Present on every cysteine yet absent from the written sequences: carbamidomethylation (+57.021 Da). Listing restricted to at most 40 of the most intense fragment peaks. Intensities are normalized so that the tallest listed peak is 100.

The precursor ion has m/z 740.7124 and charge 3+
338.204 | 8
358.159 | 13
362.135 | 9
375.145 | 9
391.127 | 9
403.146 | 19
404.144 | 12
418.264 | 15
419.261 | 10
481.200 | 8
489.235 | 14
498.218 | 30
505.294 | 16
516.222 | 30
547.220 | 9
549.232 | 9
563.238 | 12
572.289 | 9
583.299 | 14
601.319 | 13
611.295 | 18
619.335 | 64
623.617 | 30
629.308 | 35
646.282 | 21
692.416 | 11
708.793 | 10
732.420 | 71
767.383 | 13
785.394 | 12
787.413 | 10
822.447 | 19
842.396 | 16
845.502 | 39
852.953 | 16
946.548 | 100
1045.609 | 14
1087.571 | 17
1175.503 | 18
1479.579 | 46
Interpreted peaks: y9 946.548; y7 732.420; y6 619.335; y8 845.502; b6 629.308; b5 516.222; b5-H2O 498.218; b4 403.146; b6-H2O 611.295; b11 1175.503; y16++ 852.953; y5 505.294; y4 418.264; y10 1045.609; y6-H2O 601.319; b8-H2O 767.383; DEL internal 358.159; b8 785.394; y15-H2O++ 787.413; a4 375.145; VM[+15.9949]D internal 362.135; M[+15.9949]DQ internal 391.127
Best hit: GTDELLGVM[+15.9949]DQVTIINSTLGK (prob. 0.99)
Mods: oxidation on M9
Calculated mass: 2219.1355 Da
Share of listed intensity explained: 68%
Bonds covered: 11 of 20
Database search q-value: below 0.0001
From protein: 2-amino-3-ketobutyrate coenzyme A ligase, mitochondrial (GCAT, Q0P5L8)
Organism: Bos taurus
Precursor neutral mass: 2219.115 Da

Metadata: The sample was prepared from Bos taurus. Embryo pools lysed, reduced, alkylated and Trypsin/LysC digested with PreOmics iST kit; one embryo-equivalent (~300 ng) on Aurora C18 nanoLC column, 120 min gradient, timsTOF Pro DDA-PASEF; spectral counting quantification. Peptides were generated by digestion with trypsin. The experiment used timsTOF Pro as its mass spectrometer.